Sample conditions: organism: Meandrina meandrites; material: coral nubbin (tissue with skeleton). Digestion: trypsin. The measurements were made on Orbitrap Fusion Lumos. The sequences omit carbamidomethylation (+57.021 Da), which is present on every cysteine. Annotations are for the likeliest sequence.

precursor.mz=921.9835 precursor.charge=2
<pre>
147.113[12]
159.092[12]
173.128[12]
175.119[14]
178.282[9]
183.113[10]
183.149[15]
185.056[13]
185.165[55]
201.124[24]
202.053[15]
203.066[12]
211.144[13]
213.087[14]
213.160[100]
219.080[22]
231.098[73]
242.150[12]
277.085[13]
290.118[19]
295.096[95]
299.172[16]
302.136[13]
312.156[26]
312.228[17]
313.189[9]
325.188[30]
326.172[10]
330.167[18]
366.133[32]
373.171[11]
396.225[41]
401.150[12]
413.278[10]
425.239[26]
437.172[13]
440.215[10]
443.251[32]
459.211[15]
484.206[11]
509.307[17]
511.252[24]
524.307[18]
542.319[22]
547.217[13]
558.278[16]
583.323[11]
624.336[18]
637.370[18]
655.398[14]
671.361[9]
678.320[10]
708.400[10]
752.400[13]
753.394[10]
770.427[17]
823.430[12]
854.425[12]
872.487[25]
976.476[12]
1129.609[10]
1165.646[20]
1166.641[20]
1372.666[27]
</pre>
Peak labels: 295.096 y2, 366.133 y3, 437.172 y4, 678.320 y6, 976.476 y9, 213.160 b2, 312.228 b3, 413.278 b4, 542.319 b5, 655.398 b6, 770.427 b7, 1165.646 b11, 231.098 y2-64, 277.085 y2-18, 302.136 y3-64, 373.171 y4-64, 547.217 y5-18, 524.307 b5-18, 185.165 a2, 290.118 internal AAM[Oxidation], 299.172 internal INA, 312.156 internal VTE-18, 313.189 internal ALQ, 325.188 internal PIN, 326.172 internal IDP, 330.167 internal VTE, 396.225 internal PINA, 440.215 internal DPIN, 443.251 internal IVTE, 459.211 internal TEID, 509.307 internal PINAL, 637.370 internal PINALQ, 1166.641 b11 M+1
Top candidate: VIVTEIDPINALQAAM[Oxidation]E
Estimated probability: 50%
Competing matches: VLVTEIDPINALQAAM[Oxidation]E (confidence 50%)